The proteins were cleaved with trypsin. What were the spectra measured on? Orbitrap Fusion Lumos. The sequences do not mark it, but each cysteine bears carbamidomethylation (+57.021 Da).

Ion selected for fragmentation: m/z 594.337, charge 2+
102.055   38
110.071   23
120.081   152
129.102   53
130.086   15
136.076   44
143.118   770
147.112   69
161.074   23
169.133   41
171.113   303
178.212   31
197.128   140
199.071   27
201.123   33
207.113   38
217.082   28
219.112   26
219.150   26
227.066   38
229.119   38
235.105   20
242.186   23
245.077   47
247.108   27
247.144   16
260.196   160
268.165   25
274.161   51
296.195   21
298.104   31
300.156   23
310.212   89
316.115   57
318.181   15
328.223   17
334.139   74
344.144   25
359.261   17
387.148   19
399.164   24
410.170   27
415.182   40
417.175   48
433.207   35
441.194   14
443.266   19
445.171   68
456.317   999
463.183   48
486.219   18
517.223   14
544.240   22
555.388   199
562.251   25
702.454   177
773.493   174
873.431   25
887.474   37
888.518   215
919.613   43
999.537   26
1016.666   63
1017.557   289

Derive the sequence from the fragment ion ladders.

A precursor at m/z 594.337 with charge 2+ means a neutral mass of 1186.659 Da.

y series from the C-terminal end, starting value H2O + H+ (19.018):
y1 147.112: +128.094 = K
y2 260.196: +113.084 = L/I
y3 359.261: +99.065 = V
y4 456.317: +97.056 = P
y5 555.388: +99.071 = V
y6 702.454: +147.066 = F
y7 773.493: +71.039 = A
y8 888.518: +115.025 = D
y9 1017.557: +129.039 = E
Delta mass, final y ion to intact peptide (MH+): 170.11 = a gap that could be A + V, or G + L/I

b ions: N-terminus first, starting mass one proton (1.007):
b2 171.113: +170.106 = a gap that could be A + V, or G + L/I
b3 300.156: +129.043 = E
b4 415.182: +115.026 = D
b5 486.219: +71.037 = A

Combined: <gap 170.106>EDAFVPVLK. These steps give only the mass of each gap. Each L may be isoleucine.

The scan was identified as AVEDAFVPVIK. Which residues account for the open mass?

170.106: AV, 170.106 by calculation
Calculated mass 1186.660 Da; observed 1186.659 Da.

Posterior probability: 99%
Annotated peaks: 102.055 (Imm-E) | 120.081 (Imm-F) | 129.102 (y1-H2O) | 130.086 (y1-NH3) | 143.118 (a2) | 147.112 (y1) | 169.133 (int VP-CO) | 171.113 (b2) | 197.128 (int VP) | 201.123 (int VE-CO) | 217.082 (int ED-CO) | 219.112 (int AF) | 219.150 (int FV-CO) | 227.066 (int ED-H2O) | 229.119 (int VE) | 242.186 (y2-H2O) | 245.077 (int ED) | 247.144 (int FV) | 260.196 (y2) | 296.195 (int VPV) | 298.104 (int EDA-H2O) | 300.156 (b3) | 310.212 (int PVI) | 316.115 (int EDA) | 318.181 (int AFV) | 334.139 (int DAF) | 344.144 (int VED) | 359.261 (y3) | 415.182 (b4) | 433.207 (int DAFV) | 443.266 (int FVPV) | 456.317 (y4) | 463.183 (int EDAF) | 486.219 (b5) | 555.388 (y5) | 702.454 (y6) | 773.493 (y7) | 888.518 (y8) | 1017.557 (y9)